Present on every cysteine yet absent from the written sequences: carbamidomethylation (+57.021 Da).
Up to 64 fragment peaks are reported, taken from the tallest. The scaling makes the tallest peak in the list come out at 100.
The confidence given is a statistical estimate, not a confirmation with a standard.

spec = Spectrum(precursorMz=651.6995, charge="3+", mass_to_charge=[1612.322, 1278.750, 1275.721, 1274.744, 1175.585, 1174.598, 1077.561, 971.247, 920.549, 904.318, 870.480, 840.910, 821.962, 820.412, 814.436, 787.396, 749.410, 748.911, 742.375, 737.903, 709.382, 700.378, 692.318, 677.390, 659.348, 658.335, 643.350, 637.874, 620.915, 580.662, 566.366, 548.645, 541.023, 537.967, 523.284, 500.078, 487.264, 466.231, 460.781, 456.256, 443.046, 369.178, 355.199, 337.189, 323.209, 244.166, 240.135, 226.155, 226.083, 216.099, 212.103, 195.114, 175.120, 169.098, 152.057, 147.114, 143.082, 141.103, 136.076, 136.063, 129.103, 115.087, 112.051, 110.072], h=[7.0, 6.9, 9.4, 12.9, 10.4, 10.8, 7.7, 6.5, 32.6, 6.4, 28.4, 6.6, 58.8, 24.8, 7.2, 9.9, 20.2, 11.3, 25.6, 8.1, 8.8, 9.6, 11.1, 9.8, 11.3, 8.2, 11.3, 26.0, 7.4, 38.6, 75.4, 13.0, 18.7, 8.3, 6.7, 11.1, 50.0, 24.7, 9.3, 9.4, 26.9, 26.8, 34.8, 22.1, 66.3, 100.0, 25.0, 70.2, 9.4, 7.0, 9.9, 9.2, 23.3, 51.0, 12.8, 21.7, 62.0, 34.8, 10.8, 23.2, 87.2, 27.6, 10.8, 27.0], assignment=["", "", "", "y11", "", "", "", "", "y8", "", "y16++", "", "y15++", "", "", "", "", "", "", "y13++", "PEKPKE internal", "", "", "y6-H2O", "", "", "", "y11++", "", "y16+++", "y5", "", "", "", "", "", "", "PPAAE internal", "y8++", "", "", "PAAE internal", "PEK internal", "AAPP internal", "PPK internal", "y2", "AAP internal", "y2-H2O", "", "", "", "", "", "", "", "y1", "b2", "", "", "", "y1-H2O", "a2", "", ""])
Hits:
- AAAPPAAEPEKPKEPPKPK (99%)
Modified residues: none | Chemical formula: C89H145N23O26 | Calculated monoisotopic mass: 1952.0731 Da | Mass error: +1.8 ppm | From protein: NTF2 and RRM domain-containing protein (NCU07574, Q7S118) | Position in protein: 290-308

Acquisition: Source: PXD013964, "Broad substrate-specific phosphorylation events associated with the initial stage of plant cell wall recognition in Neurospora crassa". Species sampled: Neurospora crassa. Sample conditions: strain: FGSC 2489; genotype: wild type; medium: Vogel's salts, pre-grown on 2% sucrose; treatment: cellobiose; dose: 0.5%; time: 2 minute. Protein cleavage by trypsin. Tandem mass spectra were obtained on Q Exactive.